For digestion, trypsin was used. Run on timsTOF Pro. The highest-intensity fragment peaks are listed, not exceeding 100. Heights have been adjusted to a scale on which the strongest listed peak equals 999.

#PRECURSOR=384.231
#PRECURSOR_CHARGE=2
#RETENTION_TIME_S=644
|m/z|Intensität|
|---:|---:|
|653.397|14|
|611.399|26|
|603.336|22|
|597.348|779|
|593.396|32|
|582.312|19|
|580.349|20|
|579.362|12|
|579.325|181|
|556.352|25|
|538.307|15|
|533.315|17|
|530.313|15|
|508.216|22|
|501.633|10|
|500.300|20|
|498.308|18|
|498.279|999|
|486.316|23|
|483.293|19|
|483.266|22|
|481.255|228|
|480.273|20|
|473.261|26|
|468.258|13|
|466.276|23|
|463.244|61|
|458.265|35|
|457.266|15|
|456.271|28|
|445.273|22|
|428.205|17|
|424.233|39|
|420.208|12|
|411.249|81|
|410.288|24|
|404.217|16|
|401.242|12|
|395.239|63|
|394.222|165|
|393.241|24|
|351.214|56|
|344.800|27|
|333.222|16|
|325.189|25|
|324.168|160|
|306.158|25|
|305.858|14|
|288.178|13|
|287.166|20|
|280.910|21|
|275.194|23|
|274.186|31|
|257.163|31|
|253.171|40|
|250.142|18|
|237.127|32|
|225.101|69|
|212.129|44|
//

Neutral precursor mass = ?
The expression (m/z − 1.00728) × 2 evaluates to 766.447 Da.

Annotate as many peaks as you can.
* 274.186 = y2 +VR
* 411.249 = y3 +H
* 498.279 = y4 +S
* 597.348 = y5 +V
* 257.163 = y2-NH3
* 394.222 = y3-NH3
* 480.273 = y4-H2O
* 481.255 = y4-NH3
* 579.325 = y5-H2O
* 306.158 = internal VSH-H2O
* 324.168 = internal VSH

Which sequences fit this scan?
GLVSHVR
Probability: 0.98

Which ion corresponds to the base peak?
Identity of m/z 498.279: y4 - the last 4 residues (SHVR), charge 1+.

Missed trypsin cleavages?
None were missed.

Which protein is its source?
N-acetylmuramoyl-L-alanine amidase (BruAb1_0925, Q57DJ5), residues 103 to 109.

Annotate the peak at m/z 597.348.
That peak, m/z 597.348, is y5: the last 5 residues (VSHVR), charge 1+.